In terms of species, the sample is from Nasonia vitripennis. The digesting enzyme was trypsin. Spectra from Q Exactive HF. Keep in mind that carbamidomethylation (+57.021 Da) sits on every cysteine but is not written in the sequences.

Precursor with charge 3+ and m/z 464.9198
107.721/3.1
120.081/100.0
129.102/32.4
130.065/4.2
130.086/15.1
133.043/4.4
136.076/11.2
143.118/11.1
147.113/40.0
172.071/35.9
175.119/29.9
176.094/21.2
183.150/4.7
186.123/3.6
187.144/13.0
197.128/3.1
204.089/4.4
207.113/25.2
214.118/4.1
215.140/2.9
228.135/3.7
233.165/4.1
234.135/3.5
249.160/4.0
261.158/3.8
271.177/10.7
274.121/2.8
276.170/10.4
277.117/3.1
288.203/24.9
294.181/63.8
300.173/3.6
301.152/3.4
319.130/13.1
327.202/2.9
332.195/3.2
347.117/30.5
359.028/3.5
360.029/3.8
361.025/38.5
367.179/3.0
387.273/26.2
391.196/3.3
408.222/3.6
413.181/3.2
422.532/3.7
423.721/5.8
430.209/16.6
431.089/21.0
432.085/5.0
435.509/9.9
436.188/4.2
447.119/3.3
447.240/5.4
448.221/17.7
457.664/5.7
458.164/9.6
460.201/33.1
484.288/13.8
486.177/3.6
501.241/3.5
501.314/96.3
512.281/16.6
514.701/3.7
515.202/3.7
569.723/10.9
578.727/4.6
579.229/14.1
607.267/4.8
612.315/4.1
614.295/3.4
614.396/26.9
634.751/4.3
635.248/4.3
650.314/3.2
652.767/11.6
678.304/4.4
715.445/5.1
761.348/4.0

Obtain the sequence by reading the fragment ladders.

For the precursor at m/z 464.9198 in charge state 3+, the neutral mass is 1391.738 Da.

The y series is read from the C-terminus and starts from water plus a proton (19.018):
y1 175.119: +156.101 = R
y2 288.203: +113.084 = L/I
y3 387.273: +99.070 = V
y4 501.314: +114.041 = N
y5 614.396: +113.082 = L/I
y6 715.445: +101.049 = T
Step from the final y ion to the whole peptide (MH+): 677.30 = a gap, left open

b ions read from the N-terminal end; the starting point is a proton (1.007):
b2 347.117: +346.110 = a gap (could be C(+57.02) + W, in either order)
b3 460.201: +113.084 = L/I
b4 607.267: +147.066 = F
b5 678.304: +71.037 = A

Reading, N- to C-terminus: [gap 346.110]LFATLNVLR (unresolved stretches are given as masses). L stands for leucine or isoleucine, which have the same mass.

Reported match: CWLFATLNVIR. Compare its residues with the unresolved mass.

The gap of 346.110 is C(cam)W, calculated 346.110.
Calculated mass 1391.738 Da; observed 1391.738 Da.

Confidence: 0.99
Peak assignments: 120.081: immonium F; 133.043: a1; 175.119: y1; 186.123: int NV-CO; 187.144: int TL-CO; 197.128: int TL-H2O; 214.118: int NV; 215.140: int TL; 228.135: int LN; 233.165: int LF-CO; 261.158: int LF; 271.177: y2-NH3; 288.203: y2; 300.173: int WL; 327.202: int LNV; 332.195: int LFA; 347.117: b2; 387.273: y3; 447.240: int WLF; 460.201: b3; 484.288: y4-NH3; 501.314: y4; 607.267: b4; 614.396: y5; 650.314: a5; 678.304: b5; 715.445: y6; 761.348: b6-H2O